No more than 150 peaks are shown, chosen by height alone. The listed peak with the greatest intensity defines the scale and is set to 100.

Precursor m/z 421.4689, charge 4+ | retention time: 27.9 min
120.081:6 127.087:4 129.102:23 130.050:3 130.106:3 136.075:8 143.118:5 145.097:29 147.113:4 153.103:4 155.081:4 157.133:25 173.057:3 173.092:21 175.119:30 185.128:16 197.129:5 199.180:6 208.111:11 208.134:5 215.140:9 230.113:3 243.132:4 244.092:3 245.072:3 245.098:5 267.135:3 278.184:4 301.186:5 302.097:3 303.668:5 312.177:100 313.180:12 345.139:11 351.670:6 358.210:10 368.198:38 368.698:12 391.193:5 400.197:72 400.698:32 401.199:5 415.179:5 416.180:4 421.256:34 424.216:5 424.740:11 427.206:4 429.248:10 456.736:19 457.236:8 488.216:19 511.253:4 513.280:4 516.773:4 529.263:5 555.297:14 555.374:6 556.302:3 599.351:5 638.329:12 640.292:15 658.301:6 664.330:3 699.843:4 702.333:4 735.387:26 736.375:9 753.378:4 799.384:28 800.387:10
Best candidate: LATAGDEILPM(ox)KDHR, 0.99
PTMs: oxidation on M11 | Elemental formula: C71H119N21O24S | Calculated monoisotopic mass: 1681.8458 Da | Bond coverage: 10 of 14 | Precursor neutral mass: 1681.846 Da | Order taken from the database: L1-A2, T3-D6
Explained peaks:
mz,ion
312.177,y2
400.197,y6(2+)
368.198,y6-64(2+)
400.698,y6(2+) isotope
175.119,y1
145.097,int AT-28
799.384,y6
735.387,y6-64
157.133,a2
173.092,int AT
488.216,int PM(ox)KD
456.736,y7(2+)
185.128,b2
640.292,b7-18
555.297,y4
368.698,y6-64(2+) isotope
313.180,y2 isotope
345.139,int TAGD
424.740,y7-64(2+)
800.387,y6 isotope
215.140,int EI-28
457.236,y7(2+) isotope
351.670,y5(2+)
658.301,b7
401.199,y6(2+) 2nd isotope
391.193,y6-18(2+)
415.179,int GDEI
529.263,b6
753.378,b8-18
702.333,y5
243.132,int EI
155.081,int AT-18
511.253,b6-18
427.206,y3
513.280,y8(2+)
173.057,int GD
302.097,int GDE
556.302,y4 isotope
230.113,int TAG
267.135,y6(3+)
244.092,int AGD

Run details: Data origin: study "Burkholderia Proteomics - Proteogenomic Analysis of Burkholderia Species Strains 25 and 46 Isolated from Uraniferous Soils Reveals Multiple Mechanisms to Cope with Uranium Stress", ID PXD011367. Source organism: Burkholderia sp. H5.7(2011). Sample conditions: strain: SRS-46; genome: SAMN08567954; material: cells; treatment: untreated (no uranium); dose: 0 µM uranium; time: 1 day; medium: 4 M medium with 0.04% yeast extract. The proteins were cleaved with trypsin. These spectra were measured on Q Exactive.